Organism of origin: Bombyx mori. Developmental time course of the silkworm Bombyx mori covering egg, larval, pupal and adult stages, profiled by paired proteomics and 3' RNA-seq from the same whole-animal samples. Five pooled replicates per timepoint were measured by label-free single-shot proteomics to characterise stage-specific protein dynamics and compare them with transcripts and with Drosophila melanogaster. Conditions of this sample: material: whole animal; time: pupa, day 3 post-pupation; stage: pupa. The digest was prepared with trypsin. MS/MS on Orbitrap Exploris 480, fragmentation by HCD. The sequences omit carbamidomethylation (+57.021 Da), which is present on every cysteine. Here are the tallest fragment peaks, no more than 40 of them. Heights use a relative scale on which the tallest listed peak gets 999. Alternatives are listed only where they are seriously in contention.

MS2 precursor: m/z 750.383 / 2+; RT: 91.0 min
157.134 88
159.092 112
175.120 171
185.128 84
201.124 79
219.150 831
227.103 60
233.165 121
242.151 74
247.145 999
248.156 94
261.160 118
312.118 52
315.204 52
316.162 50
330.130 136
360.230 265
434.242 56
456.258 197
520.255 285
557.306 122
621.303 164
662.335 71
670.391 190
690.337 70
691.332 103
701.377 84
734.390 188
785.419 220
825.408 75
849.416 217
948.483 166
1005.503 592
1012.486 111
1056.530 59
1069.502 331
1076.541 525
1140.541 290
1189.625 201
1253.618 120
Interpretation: VFLAGYDLTPTM[+15.9949]R, firm
Elemental formula: C68H106N16O20S; Calculated monoisotopic mass: 1498.7490 Da; Explained intensity: 85%; Bonds covered: 9 of 12; Protein: Vacuolar protein sorting-associated protein 26 (101736916, A0A8R2AG03); Residues: 248-260; Observed mass: 1498.751 Da
What each peak is: internal LA-CO 157.134 | y1 175.120 | internal LA 185.128 | a2 219.150 | internal FL-CO 233.165 | internal LAG 242.151 | b2 247.145 | internal FL 261.160 | b3 360.230 | y4-CH4SO 456.258 | y4 520.255 | y5-CH4SO 557.306 | y5 621.303 | y6-CH4SO 670.391 | y6 734.390 | y7-CH4SO 785.419 | y7 849.416 | y8-CH4SO 948.483 | y9-CH4SO 1005.503 | y8 1012.486 | y9 1069.502 | y10-CH4SO 1076.541 | y10 1140.541 | y11-CH4SO 1189.625 | y11 1253.618